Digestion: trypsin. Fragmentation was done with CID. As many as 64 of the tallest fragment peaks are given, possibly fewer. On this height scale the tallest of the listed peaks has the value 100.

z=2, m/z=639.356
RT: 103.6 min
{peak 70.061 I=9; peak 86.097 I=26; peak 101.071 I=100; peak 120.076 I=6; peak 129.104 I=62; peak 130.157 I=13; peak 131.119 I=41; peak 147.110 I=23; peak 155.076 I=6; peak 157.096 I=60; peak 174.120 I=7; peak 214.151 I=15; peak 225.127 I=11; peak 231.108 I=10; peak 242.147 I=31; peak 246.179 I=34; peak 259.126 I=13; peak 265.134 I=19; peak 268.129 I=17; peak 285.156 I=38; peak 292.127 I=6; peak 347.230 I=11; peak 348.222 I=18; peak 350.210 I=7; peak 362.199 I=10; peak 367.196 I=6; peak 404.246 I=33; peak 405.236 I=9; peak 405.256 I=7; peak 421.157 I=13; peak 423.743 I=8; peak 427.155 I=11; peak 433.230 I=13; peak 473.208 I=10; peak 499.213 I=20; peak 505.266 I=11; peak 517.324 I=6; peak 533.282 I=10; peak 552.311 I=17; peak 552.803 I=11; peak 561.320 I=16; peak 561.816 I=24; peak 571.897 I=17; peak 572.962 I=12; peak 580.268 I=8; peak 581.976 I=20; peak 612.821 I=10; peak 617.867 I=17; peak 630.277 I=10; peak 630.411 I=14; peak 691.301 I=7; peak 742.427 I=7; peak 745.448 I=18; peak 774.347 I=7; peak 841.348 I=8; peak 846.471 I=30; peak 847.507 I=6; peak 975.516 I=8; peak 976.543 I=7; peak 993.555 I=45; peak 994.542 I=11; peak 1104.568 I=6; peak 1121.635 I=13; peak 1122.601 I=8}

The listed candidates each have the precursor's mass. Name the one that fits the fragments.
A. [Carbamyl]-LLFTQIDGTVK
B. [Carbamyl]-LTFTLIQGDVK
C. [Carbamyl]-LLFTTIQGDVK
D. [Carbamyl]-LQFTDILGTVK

Candidate D: [Carbamyl]-LQFTDILGTVK. Matching the b and y ions to the spectrum gives 7 for A, 5 for B, 5 for C and 13 for D.

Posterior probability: 85%
Assigned peaks:
86.097: Imm-L/I
101.071: Imm-Q
129.104: a1
147.110: y1
157.096: b1
246.179: y2
268.129: b2-NH3
285.156: b2
347.230: y3
404.246: y4
423.743: y8(2+)
517.324: y5
533.282: b4
552.311: y10-H2O(2+)
552.803: y10-NH3(2+)
561.320: y10(2+)
630.277: b5-H2O
630.411: y6
745.448: y7
846.471: y8
976.543: y9-NH3
993.555: y9
1104.568: y10-NH3
1121.635: y10